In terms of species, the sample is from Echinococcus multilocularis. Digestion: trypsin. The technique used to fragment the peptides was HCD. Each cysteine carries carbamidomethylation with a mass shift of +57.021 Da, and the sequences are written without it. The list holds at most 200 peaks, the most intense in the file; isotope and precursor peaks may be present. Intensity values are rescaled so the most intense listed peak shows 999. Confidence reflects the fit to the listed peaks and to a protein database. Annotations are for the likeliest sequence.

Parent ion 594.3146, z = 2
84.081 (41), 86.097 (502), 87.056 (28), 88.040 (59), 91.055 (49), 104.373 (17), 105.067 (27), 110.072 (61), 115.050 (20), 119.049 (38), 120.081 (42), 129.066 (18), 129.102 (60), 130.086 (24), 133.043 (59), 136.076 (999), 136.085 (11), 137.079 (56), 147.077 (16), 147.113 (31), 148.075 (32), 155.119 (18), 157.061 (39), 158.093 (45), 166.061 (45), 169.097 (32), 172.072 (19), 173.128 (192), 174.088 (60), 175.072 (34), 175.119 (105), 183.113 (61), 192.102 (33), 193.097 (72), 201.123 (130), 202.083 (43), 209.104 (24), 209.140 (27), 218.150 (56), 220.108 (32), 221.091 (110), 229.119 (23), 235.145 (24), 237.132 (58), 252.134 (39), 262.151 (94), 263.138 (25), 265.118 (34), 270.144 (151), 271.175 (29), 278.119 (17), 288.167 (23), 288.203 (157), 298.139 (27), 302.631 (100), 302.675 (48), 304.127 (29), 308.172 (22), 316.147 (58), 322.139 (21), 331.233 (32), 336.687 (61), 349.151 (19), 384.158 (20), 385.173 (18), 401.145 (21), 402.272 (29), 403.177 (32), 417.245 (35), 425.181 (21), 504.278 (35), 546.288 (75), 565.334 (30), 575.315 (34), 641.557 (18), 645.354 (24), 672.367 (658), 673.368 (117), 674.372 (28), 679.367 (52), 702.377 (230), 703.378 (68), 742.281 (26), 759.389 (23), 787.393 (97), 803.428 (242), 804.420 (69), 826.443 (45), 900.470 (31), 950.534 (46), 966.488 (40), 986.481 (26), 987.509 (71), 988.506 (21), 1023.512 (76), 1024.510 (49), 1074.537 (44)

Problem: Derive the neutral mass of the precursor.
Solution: First m/z − 1.00728, then × 2: 1186.615 Da.

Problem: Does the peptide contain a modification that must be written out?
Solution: No modifications to list.

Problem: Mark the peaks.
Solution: 175.119 = y1, 262.151 = y2, 504.278 = y4, 575.315 = y5, 672.367 = y6, 336.687 = y6^2, 787.393 = y7, 900.470 = y8, 987.509 = y9, 1074.537 = y10, 201.123 = b2, 158.093 = y1-NH3, 183.113 = b2-H2O, 270.144 = b3-H2O, 173.128 = a2, 298.139 = int. SLD-H2O, 316.147 = int. SLD, 86.097 = imm. L/I, 88.040 = imm. D, 673.368 = y6 iso1, 674.372 = y6 iso2, 988.506 = y9 iso1

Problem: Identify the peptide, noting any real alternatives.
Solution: ISSLDPALESR
Assignment confidence: firm
Likely interfering peptide: YGYTGVEEIR [z=2] - 221.091 = b2, 288.203 = y2, 384.158 = b3, 417.245 = y3, 546.288 = y4, 645.354 = y5, 702.377 = y6, 803.428 = y7, 966.488 = y8, 1023.512 = y9